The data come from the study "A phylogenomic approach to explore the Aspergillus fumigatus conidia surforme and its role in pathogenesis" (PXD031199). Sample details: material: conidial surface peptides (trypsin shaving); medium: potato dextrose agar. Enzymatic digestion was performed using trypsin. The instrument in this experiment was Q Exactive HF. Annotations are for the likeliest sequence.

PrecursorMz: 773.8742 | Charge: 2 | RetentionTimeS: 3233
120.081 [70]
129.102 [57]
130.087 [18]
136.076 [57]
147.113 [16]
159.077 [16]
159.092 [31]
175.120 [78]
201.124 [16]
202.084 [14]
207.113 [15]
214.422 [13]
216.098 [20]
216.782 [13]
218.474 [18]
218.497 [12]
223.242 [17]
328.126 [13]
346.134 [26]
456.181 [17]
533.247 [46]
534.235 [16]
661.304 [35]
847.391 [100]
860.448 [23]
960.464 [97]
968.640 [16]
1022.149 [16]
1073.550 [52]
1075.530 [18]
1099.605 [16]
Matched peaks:
159.092	immonium W
175.120	y1
216.098	int(SQ)
328.126	b4-H2O
346.134	b4
456.181	b5-H2O
533.247	y4
661.304	y5
847.391	y6
960.464	y7
1073.550	y8
ID: GSNSQIIWQGWDR
Reliability: near certain, 99%
Molecular formula: C68H99N21O21
Precursor mass error: +0.9 ppm
Bond coverage: 7 of 12
Observed mass: 1545.734 Da